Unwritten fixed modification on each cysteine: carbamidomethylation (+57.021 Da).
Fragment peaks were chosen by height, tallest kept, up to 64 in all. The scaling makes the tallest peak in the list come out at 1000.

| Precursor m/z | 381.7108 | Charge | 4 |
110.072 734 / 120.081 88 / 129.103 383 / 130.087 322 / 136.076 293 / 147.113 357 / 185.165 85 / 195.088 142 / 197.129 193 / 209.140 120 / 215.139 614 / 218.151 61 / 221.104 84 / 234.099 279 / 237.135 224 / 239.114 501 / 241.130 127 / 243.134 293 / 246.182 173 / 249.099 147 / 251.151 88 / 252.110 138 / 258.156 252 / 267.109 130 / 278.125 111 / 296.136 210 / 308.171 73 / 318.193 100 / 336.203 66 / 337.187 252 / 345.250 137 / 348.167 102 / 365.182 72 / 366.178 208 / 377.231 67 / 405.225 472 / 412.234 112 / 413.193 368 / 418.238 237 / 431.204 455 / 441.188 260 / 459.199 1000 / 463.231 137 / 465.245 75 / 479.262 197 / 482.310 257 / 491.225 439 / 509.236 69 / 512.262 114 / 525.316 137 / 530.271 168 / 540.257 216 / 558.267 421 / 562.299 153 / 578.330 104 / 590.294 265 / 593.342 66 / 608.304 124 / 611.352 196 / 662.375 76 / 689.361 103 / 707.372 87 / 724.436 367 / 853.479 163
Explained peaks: 110.072 [Imm-H] | 129.103 [y1-H2O] | 130.087 [y1-NH3] | 136.076 [Imm-Y] | 147.113 [y1] | 209.140 [int(HV-CO)] | 215.139 [int(IE-CO)] | 221.104 [b2-H2O] | 237.135 [int(HV)] | 239.114 [b2] | 243.134 [int(IE)] | 246.182 [y2] | 267.109 [int(Q[Deamidated]H)] | 278.125 [b3-H2O] | 296.136 [b3] | 336.203 [int(HVV)] | 345.250 [y3] | 366.178 [int(Q[Deamidated]HV)] | 418.238 [y7-H2O++] | 431.204 [a4] | 441.188 [b4-H2O] | 459.199 [b4] | 465.245 [int(Q[Deamidated]HVV)] | 479.262 [int(LQ[Deamidated]HV)] | 482.310 [y4] | 509.236 [int(ELQ[Deamidated]H)] | 530.271 [a5] | 540.257 [b5-H2O] | 558.267 [b5] | 590.294 [b10++] | 611.352 [y5] | 689.361 [b12++] | 724.436 [y6] | 853.479 [y7]
Match: HTGYVIELQ[Deamidated]HVVK
ID confidence: 99%
Other contenders: none in contention
Molecular formula: C70H110N18O20
Monoisotopic mass: 1522.8144 Da
Source protein: Glutamine--tRNA ligase (QARS1, P47897)
Protein positions: 640-652
Observed mass: 1522.814 Da

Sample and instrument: Taxon: Homo sapiens. Enzyme: trypsin. Which fragmentation method? HCD.